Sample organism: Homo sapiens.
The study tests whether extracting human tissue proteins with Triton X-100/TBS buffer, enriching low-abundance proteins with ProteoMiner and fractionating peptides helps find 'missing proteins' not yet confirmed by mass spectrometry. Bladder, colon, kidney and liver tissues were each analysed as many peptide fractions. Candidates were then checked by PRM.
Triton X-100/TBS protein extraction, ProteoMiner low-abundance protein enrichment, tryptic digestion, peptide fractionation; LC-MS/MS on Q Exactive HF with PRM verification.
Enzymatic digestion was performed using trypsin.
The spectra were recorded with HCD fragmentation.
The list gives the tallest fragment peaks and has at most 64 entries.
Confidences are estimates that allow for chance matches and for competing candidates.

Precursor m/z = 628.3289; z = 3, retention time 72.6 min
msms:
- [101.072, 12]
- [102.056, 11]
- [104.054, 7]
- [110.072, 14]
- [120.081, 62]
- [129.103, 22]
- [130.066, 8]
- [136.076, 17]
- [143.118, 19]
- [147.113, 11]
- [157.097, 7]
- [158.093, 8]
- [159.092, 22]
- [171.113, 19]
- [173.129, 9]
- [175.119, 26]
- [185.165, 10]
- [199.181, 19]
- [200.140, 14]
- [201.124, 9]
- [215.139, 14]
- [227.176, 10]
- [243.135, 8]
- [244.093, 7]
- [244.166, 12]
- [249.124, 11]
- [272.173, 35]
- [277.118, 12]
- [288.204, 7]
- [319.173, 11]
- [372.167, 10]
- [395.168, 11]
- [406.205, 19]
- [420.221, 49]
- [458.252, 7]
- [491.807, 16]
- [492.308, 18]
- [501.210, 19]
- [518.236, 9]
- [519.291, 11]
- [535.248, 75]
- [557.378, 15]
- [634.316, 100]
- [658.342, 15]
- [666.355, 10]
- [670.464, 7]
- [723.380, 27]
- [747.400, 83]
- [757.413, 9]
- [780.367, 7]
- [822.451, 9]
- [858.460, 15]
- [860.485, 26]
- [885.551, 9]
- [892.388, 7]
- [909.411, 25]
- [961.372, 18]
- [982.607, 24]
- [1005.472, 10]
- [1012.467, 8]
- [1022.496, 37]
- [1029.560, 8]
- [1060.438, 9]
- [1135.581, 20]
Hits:
* FKNENFEIIIVDTSGR at M+1, fairly confident
Modified residues: none | Molecular formula: C84H132N22O27 | Calculated mass: 1880.9632 Da | Share of listed intensity explained: 54% | From protein: Signal recognition particle subunit SRP54 (SRP54, P61011) | Position in protein: 179-194 | Order taken from the database: F1-F6, S14-G15
Marked peaks:
ion	m/z
y1	175.119
y3	319.173
y4	420.221
y5	535.248
y6	634.316
y7	747.400
y8	860.485
b6	780.367
b7	909.411
b8	1022.496
b9	1135.581
y1-17	158.093
b7-17	892.388
b8-17	1005.472
internal II-28	199.181
internal EI-28	215.139
internal II	227.176
internal EI	243.135
internal NE	244.093
internal FE-28	249.124
internal FE	277.118
immonium E	102.056
immonium F	120.081